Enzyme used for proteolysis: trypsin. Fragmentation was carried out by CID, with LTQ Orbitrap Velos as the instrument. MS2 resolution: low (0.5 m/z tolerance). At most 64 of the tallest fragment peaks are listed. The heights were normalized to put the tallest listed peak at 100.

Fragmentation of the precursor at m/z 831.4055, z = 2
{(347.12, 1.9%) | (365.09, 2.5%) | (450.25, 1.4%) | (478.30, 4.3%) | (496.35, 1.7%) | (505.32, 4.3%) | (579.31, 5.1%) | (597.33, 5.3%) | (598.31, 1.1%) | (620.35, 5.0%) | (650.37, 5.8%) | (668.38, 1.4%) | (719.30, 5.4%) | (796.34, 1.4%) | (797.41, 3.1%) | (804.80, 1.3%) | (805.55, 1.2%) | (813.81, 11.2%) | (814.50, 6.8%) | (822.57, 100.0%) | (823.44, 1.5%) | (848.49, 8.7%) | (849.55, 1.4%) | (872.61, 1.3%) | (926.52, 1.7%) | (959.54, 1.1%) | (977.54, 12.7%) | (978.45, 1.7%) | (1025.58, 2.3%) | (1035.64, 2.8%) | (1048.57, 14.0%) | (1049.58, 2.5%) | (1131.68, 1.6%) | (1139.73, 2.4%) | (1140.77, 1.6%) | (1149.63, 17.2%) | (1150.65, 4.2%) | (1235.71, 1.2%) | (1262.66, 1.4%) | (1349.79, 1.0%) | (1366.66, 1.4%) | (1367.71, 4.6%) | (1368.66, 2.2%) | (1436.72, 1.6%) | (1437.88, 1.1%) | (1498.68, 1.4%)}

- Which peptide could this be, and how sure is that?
    QPSSLTAEEVDNIMK: confident

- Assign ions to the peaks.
  496.35 -> b5-NH3; 505.32 -> y4; 597.33 -> b6-NH3; 598.31 -> b6-NH3 iso1; 620.35 -> y5; 719.30 -> y6; 797.41 -> b8-NH3; 814.50 -> b8; 822.57 -> p-H2O^2; 848.49 -> y7; 849.55 -> y7 iso1; 959.54 -> y8-H2O; 977.54 -> y8; 978.45 -> y8 iso1; 1025.58 -> b10-NH3; 1048.57 -> y9; 1049.58 -> y9 iso1; 1139.73 -> b11-H2O; 1140.77 -> b11-H2O iso1; 1149.63 -> y10; 1150.65 -> y10 iso1; 1367.71 -> b13-NH3; 1368.66 -> b13-NH3 iso1